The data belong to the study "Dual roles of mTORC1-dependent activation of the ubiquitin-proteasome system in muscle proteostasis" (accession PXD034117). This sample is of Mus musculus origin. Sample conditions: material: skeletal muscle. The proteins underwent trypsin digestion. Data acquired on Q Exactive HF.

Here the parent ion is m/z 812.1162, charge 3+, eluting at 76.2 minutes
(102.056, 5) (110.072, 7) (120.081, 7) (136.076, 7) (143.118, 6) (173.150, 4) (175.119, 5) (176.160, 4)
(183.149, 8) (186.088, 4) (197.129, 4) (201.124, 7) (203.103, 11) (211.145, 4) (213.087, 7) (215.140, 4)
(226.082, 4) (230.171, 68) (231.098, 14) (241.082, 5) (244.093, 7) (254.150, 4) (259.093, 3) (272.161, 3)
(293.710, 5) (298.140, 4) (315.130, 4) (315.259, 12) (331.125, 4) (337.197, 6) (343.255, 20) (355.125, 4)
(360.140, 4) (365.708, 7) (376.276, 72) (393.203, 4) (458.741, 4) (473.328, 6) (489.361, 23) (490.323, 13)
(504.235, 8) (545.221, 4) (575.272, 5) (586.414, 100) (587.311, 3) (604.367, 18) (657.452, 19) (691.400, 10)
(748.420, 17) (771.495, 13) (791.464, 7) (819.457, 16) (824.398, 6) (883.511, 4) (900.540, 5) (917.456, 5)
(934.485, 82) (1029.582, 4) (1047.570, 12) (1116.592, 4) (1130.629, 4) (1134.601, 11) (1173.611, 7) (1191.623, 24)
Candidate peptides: {"[TMT6plex]-IFNSGADLSGITEENAPLK[TMT6plex]": "99%"}
Mods: a TMT 6/10/11-plex tag on the N-terminus and a TMT 6/10/11-plex tag on K19
Precursor error: +4.5 ppm
Explained intensity: 88%
Bond coverage: 18 of 18
Species: Mus musculus
Annotated peaks: 102.056 (imm(E)); 120.081 (imm(F)); 183.149 (int PL-CO); 186.088 (int NA); 197.129 (int IT-H2O); 201.124 (int LS); 203.103 (int TE-CO); 211.145 (int PL); 213.087 (int TE-H2O); 215.140 (int IT); 226.082 (int EN-H2O); 230.171 (tag ion); 231.098 (int TE); 241.082 (int EE-H2O); 244.093 (int EN); 254.150 (int GIT-H2O); 259.093 (int EE); 272.161 (int GIT); 293.710 (y(3) 2+); 315.130 (int ENA); 315.259 (a(1)); 331.125 (int SGAD); 343.255 (b(1)); 360.140 (int TEE); 376.276 (y(1)); 489.361 (y(2)); 490.323 (b(2)); 586.414 (y(3)); 604.367 (b(3)); 657.452 (y(4)); 691.400 (b(4)); 748.420 (b(5)); 771.495 (y(5)); 791.464 (a(6)); 819.457 (b(6)); 883.511 (y(6)-NH3); 900.540 (y(6)); 917.456 (b(7)-NH3); 934.485 (b(7)); 1029.582 (y(7)); 1047.570 (b(8)); 1116.592 (b(9)-H2O); 1130.629 (y(8)); 1134.601 (b(9)); 1173.611 (b(10)-H2O); 1191.623 (b(10))